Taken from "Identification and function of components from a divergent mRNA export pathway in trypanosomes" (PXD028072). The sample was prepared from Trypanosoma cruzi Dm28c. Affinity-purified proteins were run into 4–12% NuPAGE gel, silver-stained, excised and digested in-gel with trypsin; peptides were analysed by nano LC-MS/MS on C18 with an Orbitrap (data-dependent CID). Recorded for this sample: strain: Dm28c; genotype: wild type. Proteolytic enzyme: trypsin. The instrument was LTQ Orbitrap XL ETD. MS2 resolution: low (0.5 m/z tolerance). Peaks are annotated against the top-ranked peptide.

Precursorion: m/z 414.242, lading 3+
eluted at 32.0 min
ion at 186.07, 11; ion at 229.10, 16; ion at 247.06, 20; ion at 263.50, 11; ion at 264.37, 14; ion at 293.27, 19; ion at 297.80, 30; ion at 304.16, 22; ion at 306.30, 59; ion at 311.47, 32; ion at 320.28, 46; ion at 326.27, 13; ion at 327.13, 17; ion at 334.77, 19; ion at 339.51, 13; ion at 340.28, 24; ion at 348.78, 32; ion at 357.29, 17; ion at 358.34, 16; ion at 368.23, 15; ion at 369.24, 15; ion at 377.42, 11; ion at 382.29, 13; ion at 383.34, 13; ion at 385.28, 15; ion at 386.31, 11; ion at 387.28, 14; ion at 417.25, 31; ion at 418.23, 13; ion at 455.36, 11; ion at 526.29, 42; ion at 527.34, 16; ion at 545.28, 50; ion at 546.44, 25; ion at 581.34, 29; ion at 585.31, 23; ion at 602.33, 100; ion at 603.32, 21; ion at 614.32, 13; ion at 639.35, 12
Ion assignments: y2 +ER = 304.16, y3 +L = 417.25, y4 +Q = 545.28, y5 +G = 602.33, b4 = 526.29, b5 +L = 639.35, b5++ = 320.28, b6++ +G = 348.78, b4 isotope = 527.34, y5 isotope = 603.32
Best candidate: LRQQLGQLER, firm, 99%
PTMs: none
Theoretical neutral mass: 1239.7048 Da
Bond coverage: 5 of 9
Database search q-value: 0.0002
Protein match: Flagellar attachment zone protein 1 conserved domain-containing protein (TCDM_05004, V5AZQ0)
Observed mass: 1239.704 Da